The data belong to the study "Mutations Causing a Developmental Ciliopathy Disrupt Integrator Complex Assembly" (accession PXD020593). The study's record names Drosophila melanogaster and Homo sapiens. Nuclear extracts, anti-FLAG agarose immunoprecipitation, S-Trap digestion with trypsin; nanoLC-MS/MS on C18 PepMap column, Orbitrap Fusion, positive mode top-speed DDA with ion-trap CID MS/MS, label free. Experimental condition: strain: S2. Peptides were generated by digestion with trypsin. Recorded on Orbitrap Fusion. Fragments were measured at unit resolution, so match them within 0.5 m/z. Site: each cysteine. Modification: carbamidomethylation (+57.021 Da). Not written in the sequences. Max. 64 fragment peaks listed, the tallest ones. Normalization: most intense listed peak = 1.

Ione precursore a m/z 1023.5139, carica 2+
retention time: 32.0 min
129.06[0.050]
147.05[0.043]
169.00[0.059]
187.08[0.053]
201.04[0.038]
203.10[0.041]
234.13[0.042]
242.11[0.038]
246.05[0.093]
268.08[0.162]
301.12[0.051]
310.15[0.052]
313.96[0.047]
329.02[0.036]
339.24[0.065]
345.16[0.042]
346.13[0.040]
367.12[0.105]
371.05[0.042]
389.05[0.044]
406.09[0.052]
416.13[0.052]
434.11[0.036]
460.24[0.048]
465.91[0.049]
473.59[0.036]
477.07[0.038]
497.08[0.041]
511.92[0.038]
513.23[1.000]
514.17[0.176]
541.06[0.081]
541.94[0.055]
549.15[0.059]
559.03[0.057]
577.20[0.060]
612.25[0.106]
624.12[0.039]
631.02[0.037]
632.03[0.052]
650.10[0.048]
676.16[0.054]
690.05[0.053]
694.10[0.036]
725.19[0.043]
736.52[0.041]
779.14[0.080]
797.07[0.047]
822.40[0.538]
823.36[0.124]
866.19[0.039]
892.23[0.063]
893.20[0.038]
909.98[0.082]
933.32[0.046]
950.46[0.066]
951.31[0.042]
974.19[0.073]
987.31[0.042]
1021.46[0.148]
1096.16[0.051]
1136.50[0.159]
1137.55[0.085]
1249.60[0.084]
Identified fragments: 147.05 is y1; 246.05 is y2; 345.16 is y3; 416.13 is y4; 513.23 is y5; 612.25 is y6; 822.40 is y8; 950.46 is y9; 1021.46 is y10; 1136.50 is y11; 1249.60 is y12; 389.05 is b4; 549.15 is b5; 650.10 is b6; 797.07 is b7; 1096.16 is b10; 129.06 is y1-H2O; 313.96 is b3-H2O; 371.05 is b4-H2O; 632.03 is b6-H2O; 779.14 is b7-H2O; 892.23 is b8-H2O; 514.17 is y5 13C; 823.36 is y8 13C; 951.31 is y9 13C; 1137.55 is y11 13C
Likeliest peptide: DSEGCTFLDAQPLVPAVVK, confident, 99%
Modified residues: only the fixed ones | Elemental formula: C90H144N22O30S | Error: -0.3 ppm | Explained intensity: 63% | Cleavages seen: 14 of 18 | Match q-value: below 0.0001 | Protein: LD40415p (Dmel\CG14005, Q9VMM4) | Species: Drosophila melanogaster | Order taken from the database: D1-G4, P12-L13